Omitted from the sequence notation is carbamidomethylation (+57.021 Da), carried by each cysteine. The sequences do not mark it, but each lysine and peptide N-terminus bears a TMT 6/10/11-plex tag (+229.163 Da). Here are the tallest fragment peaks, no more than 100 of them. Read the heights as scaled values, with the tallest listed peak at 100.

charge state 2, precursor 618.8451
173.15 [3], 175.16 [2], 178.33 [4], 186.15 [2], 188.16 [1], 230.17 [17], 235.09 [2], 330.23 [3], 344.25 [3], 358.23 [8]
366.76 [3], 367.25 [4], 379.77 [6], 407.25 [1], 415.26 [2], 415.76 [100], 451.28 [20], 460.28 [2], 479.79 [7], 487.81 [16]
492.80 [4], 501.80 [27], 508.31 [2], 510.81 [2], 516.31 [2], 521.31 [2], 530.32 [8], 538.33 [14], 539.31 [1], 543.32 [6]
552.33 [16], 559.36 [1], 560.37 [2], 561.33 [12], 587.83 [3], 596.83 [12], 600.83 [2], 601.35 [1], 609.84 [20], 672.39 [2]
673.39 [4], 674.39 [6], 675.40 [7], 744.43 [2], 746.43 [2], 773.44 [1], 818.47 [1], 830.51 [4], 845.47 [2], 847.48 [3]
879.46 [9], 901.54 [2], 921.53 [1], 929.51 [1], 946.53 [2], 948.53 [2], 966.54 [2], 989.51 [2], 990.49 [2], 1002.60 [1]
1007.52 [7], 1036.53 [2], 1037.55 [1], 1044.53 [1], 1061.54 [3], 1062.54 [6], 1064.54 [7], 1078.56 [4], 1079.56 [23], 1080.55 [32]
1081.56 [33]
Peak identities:
- 230.17: tag ion
- 235.09: y2
- 330.23: a1
- 451.28: b4²⁺
- 492.80: b5-H2O²⁺
- 501.80: b5²⁺
- 543.32: b6-H2O²⁺
- 552.33: b6²⁺
- 609.84: precursor-H2O²⁺
- 830.51: b3
- 879.46: y6
- 1002.60: b5
Likeliest peptide: QKDATTD
Match confidence: 98%
PTMs: only the fixed ones
Calculated monoisotopic mass: 1235.6763 Da
Error: -0.5 ppm
Explained intensity: 25%
Bond coverage: 5 of 6
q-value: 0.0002
Protein: Cysteine and histidine-rich domain-containing protein 1 (CHORDC1, Q9UHD1)
Protein's organism: Homo sapiens
Observed mass: 1235.676 Da
Order not shown by the fragments: K2-D3

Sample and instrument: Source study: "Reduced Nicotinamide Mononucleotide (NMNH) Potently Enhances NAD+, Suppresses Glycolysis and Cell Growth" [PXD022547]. Sample species: Homo sapiens. Recorded for this sample: material: cultured cells. The digestion used trypsin. MS/MS on Orbitrap Fusion Lumos, fragmentation by HCD.